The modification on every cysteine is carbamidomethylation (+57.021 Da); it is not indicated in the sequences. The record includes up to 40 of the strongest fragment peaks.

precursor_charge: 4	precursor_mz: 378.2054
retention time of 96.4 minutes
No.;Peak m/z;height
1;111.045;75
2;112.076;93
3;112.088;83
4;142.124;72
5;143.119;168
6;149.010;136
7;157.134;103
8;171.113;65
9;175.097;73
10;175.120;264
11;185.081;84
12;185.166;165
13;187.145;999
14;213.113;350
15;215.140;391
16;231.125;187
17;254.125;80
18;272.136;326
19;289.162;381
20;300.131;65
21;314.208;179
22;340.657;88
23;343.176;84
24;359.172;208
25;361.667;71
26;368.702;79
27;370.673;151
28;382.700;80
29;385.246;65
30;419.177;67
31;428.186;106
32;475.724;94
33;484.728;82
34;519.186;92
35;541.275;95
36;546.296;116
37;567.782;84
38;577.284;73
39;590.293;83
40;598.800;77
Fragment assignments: 187.145 [a2], 215.140 [b2], 289.162 [y2], 272.136 [y2-NH3], 175.120 [y1], 314.208 [b3], 143.119 [internal VA-CO], 546.296 [y5], 112.088 [imm(R-NH3)], 590.293 [y11-NH3²⁺], 598.800 [y11²⁺], 171.113 [internal VA], 385.246 [b4]
Suggested sequence: TLVAILDTVGSINR with a calcium ion in place of two protons (+37.947 Da); the site is not settled
Confidence in the match: tentative

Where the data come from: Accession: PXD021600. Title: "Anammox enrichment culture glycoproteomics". Species listed for the study: Candidatus Kuenenia stuttgartensis and Candidatus Brocadia sapporoensis. Experimental condition: material: enrichment culture biomass. Cleaved with trypsin. Instrument used: Q Exactive. Fragmentation used: HCD.